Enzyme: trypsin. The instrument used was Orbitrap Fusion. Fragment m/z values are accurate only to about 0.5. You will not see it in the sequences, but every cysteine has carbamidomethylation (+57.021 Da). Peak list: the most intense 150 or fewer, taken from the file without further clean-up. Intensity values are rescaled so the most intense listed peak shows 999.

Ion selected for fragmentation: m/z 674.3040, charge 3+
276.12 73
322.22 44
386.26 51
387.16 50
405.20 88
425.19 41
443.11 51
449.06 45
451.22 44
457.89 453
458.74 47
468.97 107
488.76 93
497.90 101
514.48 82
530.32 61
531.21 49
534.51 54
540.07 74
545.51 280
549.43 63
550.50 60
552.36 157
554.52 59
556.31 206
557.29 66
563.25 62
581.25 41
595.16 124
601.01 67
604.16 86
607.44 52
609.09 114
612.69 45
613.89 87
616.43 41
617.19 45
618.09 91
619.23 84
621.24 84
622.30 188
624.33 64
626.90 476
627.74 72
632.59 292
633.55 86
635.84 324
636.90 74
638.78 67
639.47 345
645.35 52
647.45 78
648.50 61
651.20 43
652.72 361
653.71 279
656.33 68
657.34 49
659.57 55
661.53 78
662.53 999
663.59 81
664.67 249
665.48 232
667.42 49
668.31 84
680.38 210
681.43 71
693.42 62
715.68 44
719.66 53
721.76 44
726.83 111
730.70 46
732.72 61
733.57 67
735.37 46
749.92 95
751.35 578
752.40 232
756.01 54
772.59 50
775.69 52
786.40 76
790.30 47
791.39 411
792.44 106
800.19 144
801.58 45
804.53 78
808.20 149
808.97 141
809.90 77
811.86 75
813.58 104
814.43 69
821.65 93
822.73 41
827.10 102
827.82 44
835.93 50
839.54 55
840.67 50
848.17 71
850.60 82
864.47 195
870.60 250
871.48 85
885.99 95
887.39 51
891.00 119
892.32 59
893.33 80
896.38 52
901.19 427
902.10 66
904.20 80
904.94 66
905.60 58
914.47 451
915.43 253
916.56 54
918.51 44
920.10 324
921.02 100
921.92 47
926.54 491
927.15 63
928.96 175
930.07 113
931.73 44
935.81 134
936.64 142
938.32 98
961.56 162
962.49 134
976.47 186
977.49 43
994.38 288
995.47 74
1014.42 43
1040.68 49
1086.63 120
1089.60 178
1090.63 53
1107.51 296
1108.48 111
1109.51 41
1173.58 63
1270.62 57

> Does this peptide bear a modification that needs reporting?
No reportable modification.

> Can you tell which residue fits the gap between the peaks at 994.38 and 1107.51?
The match is leucine or isoleucine (L/I): gap 113.13, residue mass 113.08.

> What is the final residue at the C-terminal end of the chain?
Residue: lysine (K).

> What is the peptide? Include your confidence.
GYTEEDIDALYAQFEEK
ID confidence: 0.99

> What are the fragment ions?
  276.12 y2+
  322.22 b3+
  405.20 y3+
  451.22 b4+
  457.89 y7++
  488.76 b9-H2O++
  497.90 b9++
  514.48 y8++
  552.36 y4+
  626.90 b11-H2O++
  635.84 b11++
  662.53 b12-H2O++
  680.38 y5+
  681.43 y5+ isotope
  751.35 y6+
  752.40 y6+ isotope
  790.30 b7-H2O+
  850.60 y14++
  864.47 b15-H2O++
  901.19 y15++
  914.47 y7+
  915.43 y7+ isotope
  928.96 b16-H2O++
  994.38 b9+
  995.47 b9+ isotope
  1107.51 b10+
  1108.48 b10+ isotope
  1270.62 b11+

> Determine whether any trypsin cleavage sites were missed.
The peptide contains none.